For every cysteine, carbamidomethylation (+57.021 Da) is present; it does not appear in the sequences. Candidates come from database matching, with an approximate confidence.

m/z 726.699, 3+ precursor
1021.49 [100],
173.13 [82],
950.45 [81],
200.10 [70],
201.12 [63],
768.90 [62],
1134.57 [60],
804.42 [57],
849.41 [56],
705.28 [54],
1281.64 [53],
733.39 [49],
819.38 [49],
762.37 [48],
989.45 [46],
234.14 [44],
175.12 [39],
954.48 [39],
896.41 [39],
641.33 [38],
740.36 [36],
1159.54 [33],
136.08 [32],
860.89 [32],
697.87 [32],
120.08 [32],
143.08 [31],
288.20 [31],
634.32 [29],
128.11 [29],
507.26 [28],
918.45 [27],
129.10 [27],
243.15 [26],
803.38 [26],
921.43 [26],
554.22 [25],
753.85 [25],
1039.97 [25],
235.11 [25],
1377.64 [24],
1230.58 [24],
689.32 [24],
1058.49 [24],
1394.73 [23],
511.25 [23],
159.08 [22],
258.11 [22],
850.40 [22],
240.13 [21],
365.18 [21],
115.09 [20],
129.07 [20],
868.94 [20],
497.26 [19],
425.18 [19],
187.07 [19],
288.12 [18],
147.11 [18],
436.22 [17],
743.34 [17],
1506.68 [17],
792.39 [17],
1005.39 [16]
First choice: AAGAGNEAAALFLATSGAHANHR
P(correct): 99%
Formula: C92H144N32O30
Calculated mass: 2177.0726 Da
Bonds covered: 17 of 22
Protein match: Rabankyrin-5 (Ankfy1, Q810B6)
Protein positions: 465-487
Protein's organism: Mus musculus
Neutral mass: 2177.075 Da
Order taken from the database: G5-N6, G17-A18, A20-H22
Annotated peaks: y1 (175.12), y4 (497.26), y5 (634.32), y7 (762.37), y8 (849.41), y9 (950.45), y10 (1021.49), y10(2+) (511.25), y11 (1134.57), y12 (1281.64), y12(2+) (641.33), y13 (1394.73), y13(2+) (697.87), y14(2+) (733.39), y15(2+) (768.90), y16(2+) (804.42), y17(2+) (868.94), y19(2+) (954.48), b2 (143.08), b3 (200.10), b6-17 (425.18), b7-17 (554.22), a2 (115.09), internal AG (129.07), imm(F) (120.08)

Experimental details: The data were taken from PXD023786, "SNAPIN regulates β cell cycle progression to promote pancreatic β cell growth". This one is from Mus musculus. Recorded for this sample: strain: Min6; material: pancreatic beta cell line cells; treatment: anti-Flag pull-down; extract: Flag immunoprecipitation eluate. Digestion: trypsin. The instrument was Orbitrap Fusion Lumos, and the fragmentation method was HCD.